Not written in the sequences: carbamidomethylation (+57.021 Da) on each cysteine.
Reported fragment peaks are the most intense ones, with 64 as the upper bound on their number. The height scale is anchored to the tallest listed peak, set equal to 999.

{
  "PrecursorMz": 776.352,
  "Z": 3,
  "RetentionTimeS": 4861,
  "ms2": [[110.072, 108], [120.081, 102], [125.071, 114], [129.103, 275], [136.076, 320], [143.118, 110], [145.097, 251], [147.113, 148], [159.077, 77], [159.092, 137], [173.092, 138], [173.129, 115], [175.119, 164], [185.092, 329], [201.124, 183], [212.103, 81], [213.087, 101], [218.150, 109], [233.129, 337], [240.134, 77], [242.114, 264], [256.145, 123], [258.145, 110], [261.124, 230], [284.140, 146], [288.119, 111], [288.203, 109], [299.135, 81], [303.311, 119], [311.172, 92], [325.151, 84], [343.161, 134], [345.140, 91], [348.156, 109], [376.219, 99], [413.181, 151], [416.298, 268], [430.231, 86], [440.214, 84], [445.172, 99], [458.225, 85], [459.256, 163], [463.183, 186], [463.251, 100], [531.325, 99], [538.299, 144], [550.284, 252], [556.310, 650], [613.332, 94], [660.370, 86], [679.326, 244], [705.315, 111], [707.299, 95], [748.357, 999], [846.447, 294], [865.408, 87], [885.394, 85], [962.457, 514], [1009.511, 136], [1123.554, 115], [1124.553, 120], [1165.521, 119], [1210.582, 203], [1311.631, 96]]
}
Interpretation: TAN[+0.9840]GIADTGTPYSDPWESSSAAK, almost certain
Modifications: deamidation on N3
Calculated mass: 2326.0237 Da
Bonds covered: 13 of 22
Protein: Radial spoke head protein 4 homolog A (Rsph4a, Q8BYM7)
Residues: 112-134
Observed mass: 2326.034 Da
Order not fixed by the main ion series: T1-A2, A6-D14
Peak labels: {"y9": 962.457, "Imm-Y": 136.076, "y1-18": 129.103, "y6": 550.284, "y3^2": 145.097, "y7": 679.326, "int(PYSD)": 463.183, "y2-17": 201.124, "int(PWE)": 413.181, "y1": 147.113, "b2": 173.092, "Imm-W": 159.092, "b3": 288.119, "y2": 218.150, "int(PYS)": 348.156, "y5": 463.251, "y4": 376.219, "b4": 345.140, "y8": 865.408, "a5": 430.231, "b5": 458.225, "b10-18": 885.394, "b5-18": 440.214}

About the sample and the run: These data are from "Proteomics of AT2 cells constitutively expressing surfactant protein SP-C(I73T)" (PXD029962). Species sampled: Mus musculus. Proteins were proteolysed with trypsin. The fragmentation method was HCD, and the measurements were made on Q Exactive HF.